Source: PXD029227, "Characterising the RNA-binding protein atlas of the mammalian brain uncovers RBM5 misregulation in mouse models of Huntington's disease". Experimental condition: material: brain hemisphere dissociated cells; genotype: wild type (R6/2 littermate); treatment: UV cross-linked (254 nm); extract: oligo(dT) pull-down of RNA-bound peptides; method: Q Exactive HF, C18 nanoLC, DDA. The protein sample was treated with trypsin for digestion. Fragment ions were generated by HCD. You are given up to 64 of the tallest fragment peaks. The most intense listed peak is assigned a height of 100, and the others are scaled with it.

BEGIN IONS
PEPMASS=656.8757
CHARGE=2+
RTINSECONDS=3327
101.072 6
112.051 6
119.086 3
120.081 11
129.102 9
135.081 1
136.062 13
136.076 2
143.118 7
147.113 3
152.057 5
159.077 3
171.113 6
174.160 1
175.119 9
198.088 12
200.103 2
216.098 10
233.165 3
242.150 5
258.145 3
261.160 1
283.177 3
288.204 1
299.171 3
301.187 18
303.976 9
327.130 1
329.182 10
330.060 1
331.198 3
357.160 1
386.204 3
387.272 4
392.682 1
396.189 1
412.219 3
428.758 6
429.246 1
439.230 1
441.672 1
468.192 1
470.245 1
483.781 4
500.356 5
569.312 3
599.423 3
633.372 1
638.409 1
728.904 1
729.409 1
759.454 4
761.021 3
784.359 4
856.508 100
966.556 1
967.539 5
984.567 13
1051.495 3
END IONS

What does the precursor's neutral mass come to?
In daltons, 1311.737, from (m/z − 1.00728) × 2.

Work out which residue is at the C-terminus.
It is arginine (R).

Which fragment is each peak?
y1+ +R = 175.119, y2+ +I = 288.204, y3+ +V = 387.272, y4+ +I = 500.356, y5+ +V = 599.423, y6+ +C(cam) = 759.454, y7+ +P = 856.508, y7++ = 428.758, y8+ +Q = 984.567, b2+ +AS = 159.077, b3+ +G = 216.098, b4+ +L = 329.182, y8-NH3+ = 967.539, b3-H2O+ = 198.088, b5-H2O+ = 439.230, a4+ = 301.187, int(GL-CO) = 143.118, int(GL) = 171.113, int(LQ) = 242.150, int(SGL) = 258.145, int(GLQ) = 299.171, int(PC(cam)V) = 357.160, int(SGLQ) = 386.204, int(PC(cam)VI) = 470.245, int(PC(cam)VIV) = 569.312, immonium Q = 101.072

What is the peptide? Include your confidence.
#1 ASGLQPC(cam)VIVIR | secure, 99%

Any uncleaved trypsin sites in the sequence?
No site was missed.